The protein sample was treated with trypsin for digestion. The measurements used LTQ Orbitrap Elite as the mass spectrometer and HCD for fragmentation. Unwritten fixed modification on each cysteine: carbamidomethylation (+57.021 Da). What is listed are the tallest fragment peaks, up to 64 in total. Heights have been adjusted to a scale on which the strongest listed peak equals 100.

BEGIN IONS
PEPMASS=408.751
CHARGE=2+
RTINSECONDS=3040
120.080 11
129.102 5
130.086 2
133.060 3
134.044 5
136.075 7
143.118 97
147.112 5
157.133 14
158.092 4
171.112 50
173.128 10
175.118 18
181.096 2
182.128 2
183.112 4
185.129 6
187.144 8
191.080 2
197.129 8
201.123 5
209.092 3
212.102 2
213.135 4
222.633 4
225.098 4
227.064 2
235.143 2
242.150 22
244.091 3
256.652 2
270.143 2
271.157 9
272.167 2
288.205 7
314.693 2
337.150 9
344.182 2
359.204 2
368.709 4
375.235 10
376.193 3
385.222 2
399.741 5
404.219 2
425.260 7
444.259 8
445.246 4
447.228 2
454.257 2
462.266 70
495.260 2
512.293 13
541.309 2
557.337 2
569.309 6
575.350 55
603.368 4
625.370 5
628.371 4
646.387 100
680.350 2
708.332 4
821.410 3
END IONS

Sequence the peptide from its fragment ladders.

Neutral precursor mass: 815.487 Da, from m/z 408.751 at charge 2+.

With water plus a proton (19.018) as the starting point, the y ladder from the C-terminus reads:
y1 175.118: +156.100 = R
y2 288.205: +113.087 = L/I
y3 375.235: +87.030 = S
y4 462.266: +87.031 = S
y5 575.350: +113.084 = L/I
y6 646.387: +71.037 = A
Difference between MH+ and the last y ion: 170.11 = a gap (could be A + V, or G + L/I, in either order)

b ions in order from the N-terminus, measured from a proton (1.007):
b2 171.112: +170.105 = a gap (could be A + V, or G + L/I, in either order)
b3 242.150: +71.038 = A

Combined: (170.105 Da)ALSSLR. These steps give only the mass of each gap. Leu and Ile weigh the same, so both are written L.

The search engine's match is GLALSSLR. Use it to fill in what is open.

170.105: GL, 170.106 by calculation
The whole peptide comes to 815.487 Da, against 815.487 measured.

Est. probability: 0.99
Peak identities:
a2	143.118
LA-CO internal	157.133
y1-NH3	158.092
b2	171.112
LS-CO internal	173.128
y1	175.118
LS-H2O internal	183.112
LA internal	185.129
LS internal	201.123
y4-H2O 2+	222.633
b3	242.150
y2	288.205
y6-H2O 2+	314.693
y3	375.235
precursor-H2O 2+	399.741
y4-H2O	444.259
y4	462.266
y5-H2O	557.337
y5	575.350
y6-H2O	628.371
y6	646.387